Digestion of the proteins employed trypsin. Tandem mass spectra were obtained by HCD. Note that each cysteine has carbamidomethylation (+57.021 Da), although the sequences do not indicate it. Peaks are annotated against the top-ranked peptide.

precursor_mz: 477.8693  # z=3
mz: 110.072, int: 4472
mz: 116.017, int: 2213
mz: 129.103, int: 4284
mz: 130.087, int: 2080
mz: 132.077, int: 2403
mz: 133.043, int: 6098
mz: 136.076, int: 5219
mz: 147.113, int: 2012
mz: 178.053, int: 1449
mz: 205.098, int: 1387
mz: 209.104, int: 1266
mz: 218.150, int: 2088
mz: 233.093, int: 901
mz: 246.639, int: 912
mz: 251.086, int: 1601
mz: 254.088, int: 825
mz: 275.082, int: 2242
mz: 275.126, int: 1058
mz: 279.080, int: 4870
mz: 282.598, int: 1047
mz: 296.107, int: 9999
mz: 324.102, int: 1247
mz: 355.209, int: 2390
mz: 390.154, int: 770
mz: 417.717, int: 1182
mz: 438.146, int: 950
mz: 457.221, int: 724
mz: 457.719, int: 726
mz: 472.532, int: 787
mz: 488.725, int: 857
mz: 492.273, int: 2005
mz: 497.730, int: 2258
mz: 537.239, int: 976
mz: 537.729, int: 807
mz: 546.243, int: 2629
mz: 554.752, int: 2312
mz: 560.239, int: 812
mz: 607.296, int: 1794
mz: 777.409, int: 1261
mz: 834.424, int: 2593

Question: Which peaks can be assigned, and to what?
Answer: 147.113 is y1; 218.150 is y2; 355.209 is y3; 492.273 is y4; 246.639 is y4++; 607.296 is y5; 777.409 is y7; 834.424 is y8; 417.717 is y8++; 497.730 is y9++; 554.752 is y10++; 324.102 is b2; 438.146 is b3; 129.103 is y1-H2O; 130.087 is y1-NH3; 488.725 is y9-H2O++; 546.243 is y10-NH3++; 133.043 is a1; 296.107 is a2; 209.104 is internal HA; 275.082 is internal NC; 275.126 is internal HH; 390.154 is internal DHH; 110.072 is imm H; 136.076 is imm Y

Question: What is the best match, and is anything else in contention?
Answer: CYNCGGLDHHAK
Estimated probability: 99%

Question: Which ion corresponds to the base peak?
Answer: Identity of m/z 296.107: a2 - the first 2 residues (CY), charge 1+, minus CO.

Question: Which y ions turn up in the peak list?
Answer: y1, y2, y3, y4, y5, y7, y8, y9 and y10.